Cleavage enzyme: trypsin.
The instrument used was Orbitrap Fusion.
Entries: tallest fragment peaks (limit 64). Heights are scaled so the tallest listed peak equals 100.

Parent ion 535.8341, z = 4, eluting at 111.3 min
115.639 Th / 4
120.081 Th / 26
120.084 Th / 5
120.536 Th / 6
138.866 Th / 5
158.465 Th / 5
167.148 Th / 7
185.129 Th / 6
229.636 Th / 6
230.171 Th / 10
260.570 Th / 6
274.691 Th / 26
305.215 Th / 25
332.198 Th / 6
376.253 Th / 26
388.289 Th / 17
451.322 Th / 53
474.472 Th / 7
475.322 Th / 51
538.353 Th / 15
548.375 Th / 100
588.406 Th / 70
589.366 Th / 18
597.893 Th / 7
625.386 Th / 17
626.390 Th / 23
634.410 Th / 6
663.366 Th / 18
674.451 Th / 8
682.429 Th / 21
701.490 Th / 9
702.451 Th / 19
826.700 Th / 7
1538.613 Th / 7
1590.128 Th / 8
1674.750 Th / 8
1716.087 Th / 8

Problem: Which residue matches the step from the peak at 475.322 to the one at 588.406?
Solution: The two peaks differ by 113.084; this matches leucine or isoleucine (L/I), residue mass 113.084.

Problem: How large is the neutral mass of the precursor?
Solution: Subtract 1.00728 from the m/z and multiply the result by 4: 2139.307 Da.

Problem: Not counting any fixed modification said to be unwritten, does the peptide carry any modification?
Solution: Yes, report a TMTpro tag on the N-terminus, a TMTpro tag on K6 and a TMTpro tag on K11.

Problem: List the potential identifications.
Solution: [TMTpro]-AVLIDK[TMTpro]DQTPK[TMTpro], secure, 99%

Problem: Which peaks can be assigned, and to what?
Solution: y2^2 at 274.691, cleaved tag at 305.215, b1 at 376.253, y1 at 451.322, b2 at 475.322, y2 at 548.375, b3 at 588.406, internal-DK[TMTpro]D at 663.366, b7^2 at 682.429, b4 at 701.490